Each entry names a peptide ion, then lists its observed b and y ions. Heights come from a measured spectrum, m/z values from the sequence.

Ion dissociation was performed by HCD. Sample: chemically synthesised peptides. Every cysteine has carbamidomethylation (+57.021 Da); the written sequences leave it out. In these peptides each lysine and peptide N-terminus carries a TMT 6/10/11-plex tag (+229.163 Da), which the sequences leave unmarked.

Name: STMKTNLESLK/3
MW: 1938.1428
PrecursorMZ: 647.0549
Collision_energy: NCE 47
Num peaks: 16
317.202 49 b1
376.276 100 y1
418.250 49 b2
453.778 12 b4^2+
489.360 26 y2
504.302 9 b5^2+
549.290 26 b3
561.323 26 b6^2+
576.392 33 y3
617.865 8 b7^2+
682.386 10 b8^2+
705.434 18 y4
818.518 7 y5
932.561 3 y6
1033.609 8 y7
1121.639 2 b6

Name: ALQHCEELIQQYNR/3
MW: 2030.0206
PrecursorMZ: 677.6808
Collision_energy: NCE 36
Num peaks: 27
175.119 12 y1
289.162 5 y2
301.207 10 b1
340.208 27 b4^2+
414.291 23 b2
420.223 27 b5^2+
452.225 10 y3
484.745 41 b6^2+
542.350 93 b3
549.266 100 b7^2+
580.284 17 y4
596.801 3 y9^2+
605.808 29 b8^2+
662.350 6 b9^2+
679.409 31 b4
708.342 42 y5
726.379 2 b10^2+
745.346 5 y11^2+
821.426 42 y6
839.440 3 b5
934.510 28 y7
968.482 2 b6
1063.553 24 y8
1097.525 4 b7
1192.596 24 y9
1210.609 2 b8
1352.626 20 y10

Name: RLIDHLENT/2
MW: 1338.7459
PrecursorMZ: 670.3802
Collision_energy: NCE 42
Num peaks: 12
120.066 1 y1
234.108 2 y2
364.237 100 b4^2+
386.271 8 b1
432.766 29 b5^2+
489.308 6 b6^2+
499.355 4 b2
553.830 6 b7^2+
610.851 2 b8^2+
612.439 6 b3
727.466 44 b4
864.525 13 b5

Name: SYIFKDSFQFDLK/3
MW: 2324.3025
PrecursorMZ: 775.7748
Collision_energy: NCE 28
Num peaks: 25
317.202 19 b1
376.276 100 y1
480.266 20 b2
489.360 94 y2
549.342 12 b5^2+
593.350 19 b3
604.387 20 y3
606.855 88 b6^2+
650.371 14 b7^2+
723.905 19 b8^2+
740.418 9 b4
751.455 26 y4
787.935 35 b9^2+
793.453 12 y9^2+
861.469 11 b10^2+
866.987 16 y10^2+
879.514 12 y5
918.982 70 b11^2+
923.529 10 y11^2+
975.524 12 b12^2+
1005.061 14 y12^2+
1026.582 7 y6
1113.614 36 y7
1212.703 8 b6
1228.641 11 y8

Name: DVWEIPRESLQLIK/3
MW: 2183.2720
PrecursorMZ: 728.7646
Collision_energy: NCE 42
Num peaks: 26
345.197 100 b1
376.276 91 y1
444.266 49 b2
489.360 46 y2
563.316 8 b7^2+
602.444 29 y3
608.385 1 y8^2+
627.838 3 b8^2+
630.345 34 b3
656.911 15 y9^2+
671.354 5 b9^2+
713.453 27 y10^2+
727.896 3 b10^2+
730.502 14 y4
759.387 92 b4
791.925 20 b11^2+
843.586 5 y5
848.467 10 b12^2+
871.014 9 y12^2+
872.472 44 b5
905.009 3 b13^2+
920.548 19 y13^2+
930.619 7 y6
969.524 2 b6
1059.661 4 y7
1312.815 2 y9